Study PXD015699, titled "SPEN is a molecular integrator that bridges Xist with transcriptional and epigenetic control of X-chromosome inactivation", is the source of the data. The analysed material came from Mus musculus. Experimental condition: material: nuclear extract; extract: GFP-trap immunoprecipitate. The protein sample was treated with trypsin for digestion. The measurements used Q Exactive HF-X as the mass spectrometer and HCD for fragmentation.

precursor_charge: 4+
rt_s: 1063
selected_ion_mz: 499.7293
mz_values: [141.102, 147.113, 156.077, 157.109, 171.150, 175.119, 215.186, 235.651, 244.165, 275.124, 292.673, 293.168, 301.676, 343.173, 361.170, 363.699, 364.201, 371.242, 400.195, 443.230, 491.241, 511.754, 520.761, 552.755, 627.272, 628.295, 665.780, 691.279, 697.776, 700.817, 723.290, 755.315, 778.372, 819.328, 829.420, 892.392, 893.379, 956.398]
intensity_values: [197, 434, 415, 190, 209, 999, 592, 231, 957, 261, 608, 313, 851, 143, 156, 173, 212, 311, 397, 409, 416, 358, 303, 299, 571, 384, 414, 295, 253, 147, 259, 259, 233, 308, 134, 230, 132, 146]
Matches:
1. RM[Oxidation]EEEQHHWDDRRR, good
Mods: oxidation on M2
Calculated monoisotopic mass: 1994.8878 Da
Error: +0.2 ppm
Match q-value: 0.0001
Protein match: Zinc finger RNA-binding protein (Zfr, O88532)
Position in protein: 670-683
Taxon: Mus musculus
Observed mass: 1994.888 Da
Peak annotations:
175.119	y1+
244.165	y3++
301.676	y4++
292.673	y4-H2O++
627.272	b5-CH4SO+
443.230	y6-H2O++
511.754	y7-H2O++
293.168	y4-NH3++
819.328	b6+
520.761	y7++
691.279	b5+
275.124	internal-HH
697.776	b10++
235.651	y3-NH3++
892.392	b7-CH4SO+
157.109	y1-H2O+
956.398	b7+